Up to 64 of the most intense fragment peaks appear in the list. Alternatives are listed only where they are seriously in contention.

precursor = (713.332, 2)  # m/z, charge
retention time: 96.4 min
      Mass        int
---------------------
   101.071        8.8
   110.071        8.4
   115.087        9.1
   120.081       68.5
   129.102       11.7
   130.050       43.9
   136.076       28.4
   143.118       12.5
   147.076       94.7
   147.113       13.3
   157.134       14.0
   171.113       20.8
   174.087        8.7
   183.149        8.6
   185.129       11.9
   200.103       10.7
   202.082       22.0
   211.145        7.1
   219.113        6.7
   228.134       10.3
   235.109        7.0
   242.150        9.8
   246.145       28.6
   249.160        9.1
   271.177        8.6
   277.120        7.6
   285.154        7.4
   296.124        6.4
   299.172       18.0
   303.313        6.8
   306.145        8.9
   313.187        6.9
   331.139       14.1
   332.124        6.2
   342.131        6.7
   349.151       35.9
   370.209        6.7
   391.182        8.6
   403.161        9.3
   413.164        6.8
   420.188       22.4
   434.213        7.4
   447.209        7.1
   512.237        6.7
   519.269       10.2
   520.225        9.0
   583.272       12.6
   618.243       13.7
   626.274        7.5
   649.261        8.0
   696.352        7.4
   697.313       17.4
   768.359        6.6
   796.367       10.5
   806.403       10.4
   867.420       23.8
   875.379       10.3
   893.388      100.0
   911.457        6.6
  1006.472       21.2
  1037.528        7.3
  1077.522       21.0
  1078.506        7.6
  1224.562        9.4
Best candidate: NSFALPFEEDEK (99%)
PTMs: none | Cleavages seen: 8 of 11 | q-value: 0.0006 | Neutral mass: 1424.649 Da | Peptide ends: one end was not made by the enzyme | Stretches of unproven order: N1-S2, P6-F7, D10-E11
Assignments: 120.081 [immonium F], 129.102 [y1-H2O], 147.113 [y1], 174.087 [a2], 202.082 [b2], 306.145 [internal SFA], 331.139 [b3-H2O], 332.124 [b3-NH3], 349.151 [b3], 391.182 [y3], 403.161 [b4-NH3], 420.188 [b4], 520.225 [y4], 618.243 [internal PFEED], 649.261 [y5], 875.379 [y7-H2O], 893.388 [y7], 1006.472 [y8]

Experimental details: Peptides were produced with trypsin as the protease. The method of fragmentation was HCD.